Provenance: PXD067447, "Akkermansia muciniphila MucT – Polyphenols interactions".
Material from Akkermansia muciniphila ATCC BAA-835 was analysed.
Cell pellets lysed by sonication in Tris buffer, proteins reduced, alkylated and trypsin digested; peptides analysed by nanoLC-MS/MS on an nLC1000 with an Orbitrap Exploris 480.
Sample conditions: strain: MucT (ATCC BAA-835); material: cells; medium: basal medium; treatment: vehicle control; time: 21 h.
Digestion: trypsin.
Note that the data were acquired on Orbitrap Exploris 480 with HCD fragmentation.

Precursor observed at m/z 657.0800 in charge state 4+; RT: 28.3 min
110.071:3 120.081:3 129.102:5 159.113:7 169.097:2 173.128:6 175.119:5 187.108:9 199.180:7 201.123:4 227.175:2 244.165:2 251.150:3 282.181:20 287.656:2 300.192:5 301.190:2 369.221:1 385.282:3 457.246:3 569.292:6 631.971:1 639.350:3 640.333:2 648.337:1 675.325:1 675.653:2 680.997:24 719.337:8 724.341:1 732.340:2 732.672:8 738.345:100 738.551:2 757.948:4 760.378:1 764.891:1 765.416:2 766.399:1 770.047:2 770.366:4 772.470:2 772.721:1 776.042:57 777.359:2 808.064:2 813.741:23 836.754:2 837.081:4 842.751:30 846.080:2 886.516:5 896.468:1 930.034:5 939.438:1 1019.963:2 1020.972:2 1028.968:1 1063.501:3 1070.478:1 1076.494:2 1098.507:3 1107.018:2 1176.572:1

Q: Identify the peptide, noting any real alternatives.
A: VSLIGDFNGWNRESHPLERNER
Match confidence: 99%

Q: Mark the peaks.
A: 110.071 is immonium H; 120.081 is immonium F; 159.113 is a2; 169.097 is b2-H2O; 173.128 is internal-SL-CO; 175.119 is y1; 187.108 is b2; 199.180 is internal-LI-CO; 201.123 is internal-SL; 227.175 is internal-LI; 282.181 is b3-H2O; 287.656 is y4²⁺; 300.192 is b3; 457.246 is y7²⁺; 569.292 is y9²⁺; 631.971 is y15³⁺; 680.997 is y16³⁺; 719.337 is y17³⁺; 738.345 is y18³⁺; 760.378 is y12-NH3²⁺; 776.042 is y19³⁺; 813.741 is y20³⁺; 842.751 is y21³⁺; 1098.507 is y18-NH3²⁺; 1107.018 is y18²⁺